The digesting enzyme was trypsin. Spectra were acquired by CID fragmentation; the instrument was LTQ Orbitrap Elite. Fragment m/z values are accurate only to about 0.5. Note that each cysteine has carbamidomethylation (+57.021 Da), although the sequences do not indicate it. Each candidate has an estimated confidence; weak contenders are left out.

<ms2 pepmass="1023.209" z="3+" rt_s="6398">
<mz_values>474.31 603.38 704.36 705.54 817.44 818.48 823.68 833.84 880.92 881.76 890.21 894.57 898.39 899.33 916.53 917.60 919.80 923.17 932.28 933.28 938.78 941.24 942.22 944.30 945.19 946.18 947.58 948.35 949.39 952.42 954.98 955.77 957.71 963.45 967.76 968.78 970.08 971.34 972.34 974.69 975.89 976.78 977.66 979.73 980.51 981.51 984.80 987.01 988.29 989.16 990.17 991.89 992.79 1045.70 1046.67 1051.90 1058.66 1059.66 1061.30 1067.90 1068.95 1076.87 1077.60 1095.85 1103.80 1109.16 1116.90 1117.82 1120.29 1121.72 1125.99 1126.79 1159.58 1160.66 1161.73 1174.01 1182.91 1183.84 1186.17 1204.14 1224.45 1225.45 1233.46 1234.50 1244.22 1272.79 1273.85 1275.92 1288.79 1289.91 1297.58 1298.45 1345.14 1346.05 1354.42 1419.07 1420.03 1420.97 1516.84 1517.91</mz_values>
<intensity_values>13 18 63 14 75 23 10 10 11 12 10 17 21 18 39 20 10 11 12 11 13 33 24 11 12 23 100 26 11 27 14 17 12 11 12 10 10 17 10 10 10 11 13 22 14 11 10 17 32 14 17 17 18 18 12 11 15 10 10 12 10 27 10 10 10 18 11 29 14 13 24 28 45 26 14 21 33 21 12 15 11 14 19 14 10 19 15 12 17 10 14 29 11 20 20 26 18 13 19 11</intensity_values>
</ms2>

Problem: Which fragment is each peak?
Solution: 474.31 y4; 603.38 y5; 704.36 y6; 705.54 y6 13C; 817.44 y7; 818.48 y7 13C; 833.84 b16^2; 894.57 b9; 916.53 y8; 917.60 y8 13C; 954.98 b18^2; 1045.70 y9; 1046.67 y9 13C; 1076.87 b20^2; 1121.72 b11; 1125.99 b21^2; 1159.58 y10; 1160.66 y10 13C; 1182.91 b22^2; 1233.46 b23^2; 1297.58 b24^2; 1354.42 b25^2; 1419.07 b26^2; 1516.84 y13; 1517.91 y13 13C

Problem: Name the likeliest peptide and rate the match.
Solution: ISRPAALNALNSETLDELNEVLTEIEGR - 0.90

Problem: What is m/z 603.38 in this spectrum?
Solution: Peak at m/z 603.38, assigned y5: the last 5 residues (EIEGR), charge 1+.

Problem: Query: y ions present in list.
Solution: y4, y5, y6, y7, y8, y9, y10 and y13.

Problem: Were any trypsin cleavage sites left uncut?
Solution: Zero missed sites.